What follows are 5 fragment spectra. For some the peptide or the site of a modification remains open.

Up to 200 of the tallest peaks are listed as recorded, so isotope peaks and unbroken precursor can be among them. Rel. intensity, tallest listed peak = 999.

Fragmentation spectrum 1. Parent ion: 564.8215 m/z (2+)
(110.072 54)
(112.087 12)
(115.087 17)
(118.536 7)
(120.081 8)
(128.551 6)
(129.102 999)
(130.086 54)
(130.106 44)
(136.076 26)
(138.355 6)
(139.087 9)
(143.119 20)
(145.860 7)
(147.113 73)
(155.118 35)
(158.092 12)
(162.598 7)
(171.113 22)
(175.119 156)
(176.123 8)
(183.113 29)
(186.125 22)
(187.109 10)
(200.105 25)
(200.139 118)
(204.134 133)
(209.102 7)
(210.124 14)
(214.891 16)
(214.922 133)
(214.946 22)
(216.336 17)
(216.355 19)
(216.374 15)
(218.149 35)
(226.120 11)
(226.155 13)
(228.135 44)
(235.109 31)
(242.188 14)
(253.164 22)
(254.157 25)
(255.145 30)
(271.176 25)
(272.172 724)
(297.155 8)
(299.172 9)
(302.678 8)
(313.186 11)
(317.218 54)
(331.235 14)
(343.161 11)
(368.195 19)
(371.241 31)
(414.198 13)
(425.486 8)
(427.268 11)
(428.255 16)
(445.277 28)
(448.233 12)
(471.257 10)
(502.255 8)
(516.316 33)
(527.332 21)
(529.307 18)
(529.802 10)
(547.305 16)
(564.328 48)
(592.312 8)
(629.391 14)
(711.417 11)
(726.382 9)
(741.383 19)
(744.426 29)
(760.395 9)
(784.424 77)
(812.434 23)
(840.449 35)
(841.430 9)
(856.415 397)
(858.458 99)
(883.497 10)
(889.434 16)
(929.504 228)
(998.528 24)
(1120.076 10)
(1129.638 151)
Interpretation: AKANS[+27.9949]LAQLGK 0.90
Intensity explained: 46%
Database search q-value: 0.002
Explained peaks:
  129.102 y1-H2O
  130.086 y1-NH3
  130.106 y1-H2O 13C
  147.113 y1
  183.113 b2-NH3
  186.125 y2-H2O
  187.109 y2-NH3
  200.139 b2
  204.134 y2
  253.164 b3-H2O
  271.176 b3
  299.172 internal QLG
  313.186 internal LAQ
  317.218 y3
  343.161 internal NS[+27.9949]L
  368.195 b4-NH3
  414.198 internal ANS[+27.9949]L
  427.268 y4-H2O
  428.255 y4-NH3
  445.277 y4
  516.316 y5
  529.307 y10^2
  629.391 y6
  744.426 y7
  812.434 b8
  840.449 y8-H2O
  858.458 y8
  929.504 y9

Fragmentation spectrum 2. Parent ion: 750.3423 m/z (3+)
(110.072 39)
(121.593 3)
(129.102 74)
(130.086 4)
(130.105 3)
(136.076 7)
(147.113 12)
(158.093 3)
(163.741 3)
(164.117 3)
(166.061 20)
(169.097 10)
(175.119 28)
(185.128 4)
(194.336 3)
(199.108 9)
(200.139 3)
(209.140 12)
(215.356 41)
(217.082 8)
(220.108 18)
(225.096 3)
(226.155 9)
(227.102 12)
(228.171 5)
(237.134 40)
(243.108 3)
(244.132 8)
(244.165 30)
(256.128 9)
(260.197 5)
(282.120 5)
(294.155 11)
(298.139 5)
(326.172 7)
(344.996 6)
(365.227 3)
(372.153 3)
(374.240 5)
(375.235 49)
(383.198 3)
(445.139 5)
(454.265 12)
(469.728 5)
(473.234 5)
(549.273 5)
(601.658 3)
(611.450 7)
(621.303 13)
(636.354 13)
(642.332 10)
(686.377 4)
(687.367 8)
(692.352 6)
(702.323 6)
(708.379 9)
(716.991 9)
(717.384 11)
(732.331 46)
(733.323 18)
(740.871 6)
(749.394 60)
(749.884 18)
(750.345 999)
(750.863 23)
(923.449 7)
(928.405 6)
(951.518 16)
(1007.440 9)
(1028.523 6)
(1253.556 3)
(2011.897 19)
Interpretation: VHGVSSSFHGTNDGSSPYSTPK selected as M+1 0.80; else VHGVSSSFHGTN[+0.9840]DGSSPYSTPK 0.05
The extra dalton could be deamidation or an isotope peak.
Explained peaks, assuming the first:
  110.072 imm H
  129.102 y1-H2O
  130.086 y1-NH3
  130.105 y1-H2O 13C
  136.076 imm Y
  147.113 y1
  209.140 a2
  226.155 y2-H2O
  237.134 b2
  244.165 y2
  294.155 b3
  469.728 b9^2
  549.273 b6-H2O
  692.352 y6
  716.991 y21^3
  923.449 y9
  928.405 y18^2
  1253.556 y12
  2011.897 y20

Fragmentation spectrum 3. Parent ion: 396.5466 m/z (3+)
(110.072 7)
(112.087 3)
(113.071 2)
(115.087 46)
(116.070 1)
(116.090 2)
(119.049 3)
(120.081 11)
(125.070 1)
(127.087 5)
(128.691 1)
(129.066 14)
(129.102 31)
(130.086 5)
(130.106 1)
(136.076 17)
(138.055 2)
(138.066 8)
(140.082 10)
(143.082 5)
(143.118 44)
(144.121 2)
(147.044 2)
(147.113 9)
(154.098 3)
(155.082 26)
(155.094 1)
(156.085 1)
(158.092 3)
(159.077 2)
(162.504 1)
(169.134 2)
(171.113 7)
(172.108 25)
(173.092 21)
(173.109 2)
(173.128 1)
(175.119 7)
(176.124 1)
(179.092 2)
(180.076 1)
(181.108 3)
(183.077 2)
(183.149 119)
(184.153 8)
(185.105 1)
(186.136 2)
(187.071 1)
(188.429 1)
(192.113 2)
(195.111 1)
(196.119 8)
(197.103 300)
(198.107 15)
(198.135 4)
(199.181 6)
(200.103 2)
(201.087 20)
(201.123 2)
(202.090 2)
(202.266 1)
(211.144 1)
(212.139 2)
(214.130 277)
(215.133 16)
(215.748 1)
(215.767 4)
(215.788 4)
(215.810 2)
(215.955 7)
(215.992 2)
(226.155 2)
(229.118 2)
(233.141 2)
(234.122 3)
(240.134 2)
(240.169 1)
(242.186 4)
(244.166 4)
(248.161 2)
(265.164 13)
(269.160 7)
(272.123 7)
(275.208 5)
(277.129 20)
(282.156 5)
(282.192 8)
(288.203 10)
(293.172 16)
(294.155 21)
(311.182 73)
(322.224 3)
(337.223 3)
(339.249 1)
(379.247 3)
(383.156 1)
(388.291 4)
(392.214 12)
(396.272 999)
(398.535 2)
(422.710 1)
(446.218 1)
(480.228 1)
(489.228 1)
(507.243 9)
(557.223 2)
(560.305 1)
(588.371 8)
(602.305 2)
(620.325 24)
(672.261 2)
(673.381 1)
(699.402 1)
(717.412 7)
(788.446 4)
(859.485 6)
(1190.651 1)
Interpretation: GAAEAAEAELKK 0.90
Intensity explained: 5%
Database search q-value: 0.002
Peptide ends: one end was not made by the enzyme
Explained peaks:
  129.066 b2
  129.102 y1-H2O
  130.086 y1-NH3
  130.106 y1-H2O 13C
  147.113 y1
  172.108 a3
  173.109 a3 13C
  186.136 y3-NH3^2
  200.103 b3
  275.208 y2
  388.291 y3
  588.371 y5
  699.402 y6-H2O
  717.412 y6
  788.446 y7
  859.485 y8

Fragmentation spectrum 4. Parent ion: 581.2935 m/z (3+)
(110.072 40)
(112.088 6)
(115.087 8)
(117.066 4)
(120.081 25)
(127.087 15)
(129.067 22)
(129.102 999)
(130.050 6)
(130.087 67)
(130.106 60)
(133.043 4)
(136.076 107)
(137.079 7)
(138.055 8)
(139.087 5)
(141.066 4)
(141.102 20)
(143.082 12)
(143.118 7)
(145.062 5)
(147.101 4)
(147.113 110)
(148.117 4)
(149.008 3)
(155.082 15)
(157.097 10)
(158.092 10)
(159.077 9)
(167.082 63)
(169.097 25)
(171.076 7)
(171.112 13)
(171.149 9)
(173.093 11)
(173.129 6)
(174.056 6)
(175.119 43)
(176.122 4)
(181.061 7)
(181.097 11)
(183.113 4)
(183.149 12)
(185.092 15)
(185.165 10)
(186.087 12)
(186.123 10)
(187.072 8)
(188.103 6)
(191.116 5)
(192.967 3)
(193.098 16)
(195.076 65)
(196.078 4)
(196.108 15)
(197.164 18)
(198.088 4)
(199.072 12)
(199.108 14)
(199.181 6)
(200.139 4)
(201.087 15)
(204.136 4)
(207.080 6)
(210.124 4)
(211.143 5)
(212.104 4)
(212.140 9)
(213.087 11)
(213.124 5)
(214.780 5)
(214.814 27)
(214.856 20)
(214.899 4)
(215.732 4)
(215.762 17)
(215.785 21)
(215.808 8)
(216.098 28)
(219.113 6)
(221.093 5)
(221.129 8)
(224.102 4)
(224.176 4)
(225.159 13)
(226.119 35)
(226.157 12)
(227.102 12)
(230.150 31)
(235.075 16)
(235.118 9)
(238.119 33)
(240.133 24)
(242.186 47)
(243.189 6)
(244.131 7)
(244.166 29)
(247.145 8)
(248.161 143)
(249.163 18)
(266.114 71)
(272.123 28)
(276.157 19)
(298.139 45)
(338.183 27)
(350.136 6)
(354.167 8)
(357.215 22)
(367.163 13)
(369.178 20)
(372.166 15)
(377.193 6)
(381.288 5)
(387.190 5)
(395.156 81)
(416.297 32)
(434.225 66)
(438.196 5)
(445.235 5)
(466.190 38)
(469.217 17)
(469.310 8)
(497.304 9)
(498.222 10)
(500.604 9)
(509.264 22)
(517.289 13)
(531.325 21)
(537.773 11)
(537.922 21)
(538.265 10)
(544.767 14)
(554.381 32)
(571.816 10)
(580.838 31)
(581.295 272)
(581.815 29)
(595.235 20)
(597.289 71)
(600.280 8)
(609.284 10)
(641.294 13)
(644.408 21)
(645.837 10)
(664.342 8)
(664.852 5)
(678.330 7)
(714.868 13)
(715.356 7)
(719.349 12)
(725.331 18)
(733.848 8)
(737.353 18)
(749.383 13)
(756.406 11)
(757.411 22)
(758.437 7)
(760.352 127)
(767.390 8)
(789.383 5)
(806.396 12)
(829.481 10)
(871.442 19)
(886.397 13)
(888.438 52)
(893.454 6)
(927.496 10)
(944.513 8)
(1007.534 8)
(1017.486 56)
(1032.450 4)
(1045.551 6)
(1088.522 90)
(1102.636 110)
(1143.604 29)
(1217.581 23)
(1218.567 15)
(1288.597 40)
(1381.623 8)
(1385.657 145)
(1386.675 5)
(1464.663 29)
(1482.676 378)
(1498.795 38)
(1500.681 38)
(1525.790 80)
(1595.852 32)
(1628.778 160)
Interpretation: IKS[+27.9949]PAEAEKYYGETK 0.90
Intensity explained: 59%
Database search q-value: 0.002
Explained peaks:
  129.102 y1-H2O
  130.087 y1-NH3
  130.106 y1-H2O 13C
  136.076 imm Y
  137.079 imm Y 13C
  147.113 y1
  148.117 y1 13C
  224.176 b2-H2O
  225.159 b2-NH3
  230.150 y2-H2O
  242.186 b2
  243.189 b2 13C
  248.161 y2
  249.163 y2 13C
  272.123 internal AEA
  298.139 internal PAE
  350.136 internal YGE
  357.215 b3
  369.178 internal PAEA
  372.166 y6-NH3^2
  434.225 y4
  498.222 internal PAEAE
  544.767 y9^2
  581.295 parent^3
  597.289 y5
  600.280 y10-H2O^2
  609.284 y10^2
  760.352 y6
  789.383 b14-H2O^2
  888.438 y7
  1017.486 y8
  1088.522 y9
  1217.581 y10
  1288.597 y11
  1385.657 y12
  1482.676 y13-H2O
  1500.681 y13
  1628.778 y14

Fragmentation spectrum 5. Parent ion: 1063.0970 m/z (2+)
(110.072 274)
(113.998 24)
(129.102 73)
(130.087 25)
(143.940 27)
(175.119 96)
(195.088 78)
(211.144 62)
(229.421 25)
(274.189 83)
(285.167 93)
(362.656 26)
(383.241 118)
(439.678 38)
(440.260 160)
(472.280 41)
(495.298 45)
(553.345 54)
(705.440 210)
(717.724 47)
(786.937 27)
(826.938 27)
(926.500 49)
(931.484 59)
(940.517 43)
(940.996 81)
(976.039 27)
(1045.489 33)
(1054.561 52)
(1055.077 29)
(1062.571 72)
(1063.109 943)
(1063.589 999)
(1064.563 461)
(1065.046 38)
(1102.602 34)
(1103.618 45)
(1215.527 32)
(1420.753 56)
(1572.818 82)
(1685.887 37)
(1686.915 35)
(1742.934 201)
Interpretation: AGRPIPIPGAGN[+0.9840]QITQLGHVK 0.80; else something unlisted 0.20
Explained peaks:
  110.072 imm H
  129.102 y1-H2O
  130.087 y1-NH3
  195.088 internal GH
  211.144 internal PI
  285.167 b3
  383.241 y3
  440.260 y4
  495.298 b5
  553.345 y5
  705.440 b7
  786.937 b16^2
  940.517 b19^2
  1102.602 b12
  1420.753 y14
  1572.818 b16
  1742.934 b18

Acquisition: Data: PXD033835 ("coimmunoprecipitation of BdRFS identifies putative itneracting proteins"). The sample is from Brachypodium distachyon. Proteins were cut into peptides with trypsin. The measurements were made on Q Exactive HF. These are deconvoluted peaks, so an ion of higher charge, the precursor included, can appear at its 1+ m/z.